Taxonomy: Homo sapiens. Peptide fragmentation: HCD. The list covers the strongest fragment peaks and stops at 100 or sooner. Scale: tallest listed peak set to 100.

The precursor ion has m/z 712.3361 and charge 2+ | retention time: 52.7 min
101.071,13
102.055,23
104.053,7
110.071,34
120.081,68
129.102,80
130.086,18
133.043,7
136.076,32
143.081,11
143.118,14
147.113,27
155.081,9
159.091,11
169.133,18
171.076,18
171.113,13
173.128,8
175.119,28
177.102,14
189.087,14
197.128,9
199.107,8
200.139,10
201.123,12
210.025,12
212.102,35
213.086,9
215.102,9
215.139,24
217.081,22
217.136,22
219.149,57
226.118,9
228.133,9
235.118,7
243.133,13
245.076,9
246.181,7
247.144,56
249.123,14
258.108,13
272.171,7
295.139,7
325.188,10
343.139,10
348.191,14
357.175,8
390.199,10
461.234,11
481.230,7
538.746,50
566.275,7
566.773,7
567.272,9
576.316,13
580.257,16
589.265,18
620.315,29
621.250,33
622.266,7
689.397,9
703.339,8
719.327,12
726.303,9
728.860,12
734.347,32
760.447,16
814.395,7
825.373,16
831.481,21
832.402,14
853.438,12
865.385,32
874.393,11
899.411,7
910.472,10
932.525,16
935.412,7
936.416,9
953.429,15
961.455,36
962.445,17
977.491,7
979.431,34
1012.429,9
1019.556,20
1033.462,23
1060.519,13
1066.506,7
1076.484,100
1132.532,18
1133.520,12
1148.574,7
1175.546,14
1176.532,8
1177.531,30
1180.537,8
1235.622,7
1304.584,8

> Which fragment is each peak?
y1+ (147.113), y4+ (390.199), y5+ (461.234), y7+ (734.347), y8+ (865.385), y9+ (979.431), y10+ (1076.484), y10++ (538.746), y11+ (1177.531), y11++ (589.265), b2+ (247.144), b3+ (348.191), y1-H2O+ (129.102), y1-NH3+ (130.086), a2+ (219.149), parent-H2O++ (703.339), imm E (102.055), imm M (104.053), imm F (120.081), imm C(cam) (133.043)

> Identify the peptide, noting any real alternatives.
1. VFTPNMIC(cam)AGGEK, very high

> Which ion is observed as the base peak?
The annotation at m/z 1076.484 is y10+, which stands for the last 10 residues (PNMICAGGEK), charge 1+.

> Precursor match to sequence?
Calculated m/z: 712.3391; error: -4.1 ppm.

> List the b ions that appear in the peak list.
b2 and b3.